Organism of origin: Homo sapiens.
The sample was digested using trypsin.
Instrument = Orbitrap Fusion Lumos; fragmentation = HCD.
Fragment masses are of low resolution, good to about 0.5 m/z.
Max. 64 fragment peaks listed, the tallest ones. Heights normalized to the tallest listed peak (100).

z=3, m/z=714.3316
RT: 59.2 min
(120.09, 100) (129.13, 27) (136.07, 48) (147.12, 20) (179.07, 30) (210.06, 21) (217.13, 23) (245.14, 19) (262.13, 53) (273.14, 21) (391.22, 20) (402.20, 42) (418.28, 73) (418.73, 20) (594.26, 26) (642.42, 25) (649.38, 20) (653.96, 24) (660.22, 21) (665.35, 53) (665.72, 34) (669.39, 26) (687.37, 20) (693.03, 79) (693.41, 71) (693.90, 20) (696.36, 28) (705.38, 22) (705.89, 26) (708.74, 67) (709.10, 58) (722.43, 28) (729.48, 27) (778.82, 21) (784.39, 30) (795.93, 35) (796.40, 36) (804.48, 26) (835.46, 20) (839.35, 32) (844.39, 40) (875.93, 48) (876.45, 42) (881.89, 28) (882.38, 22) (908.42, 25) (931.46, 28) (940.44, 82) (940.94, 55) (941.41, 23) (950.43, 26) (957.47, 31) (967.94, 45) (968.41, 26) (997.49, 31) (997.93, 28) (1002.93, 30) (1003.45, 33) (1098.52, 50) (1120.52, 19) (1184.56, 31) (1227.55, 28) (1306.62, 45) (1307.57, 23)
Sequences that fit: {"FNEC(+57.02)GHVLYADIKM(+15.99)ENGK": 0.99}
Formula: C92H141N25O30S2; Intensity explained: 48%; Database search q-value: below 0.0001; Measured neutral mass: 2139.973 Da
Peak assignments:
- imm F, 120.09
- y1-H2O, 129.13
- imm Y, 136.07
- y1, 147.12
- b2-NH3, 245.14
- b2, 262.13
- b3, 391.22
- y7(2+), 418.28
- y5, 594.26
- y11(2+), 649.38
- b11(2+), 653.96
- y17(3+), 665.35
- y6-NH3, 705.38
- parent-H2O(3+), 708.74
- y6, 722.43
- y14(2+), 795.93
- y7, 835.46
- b7, 844.39
- y15(2+), 875.93
- y16-H2O(2+), 931.46
- y16(2+), 940.44
- y8, 950.43
- b8, 957.47
- y17(2+), 997.49
- b9, 1120.52
- y10, 1184.56
- b11, 1306.62
- b11 13C, 1307.57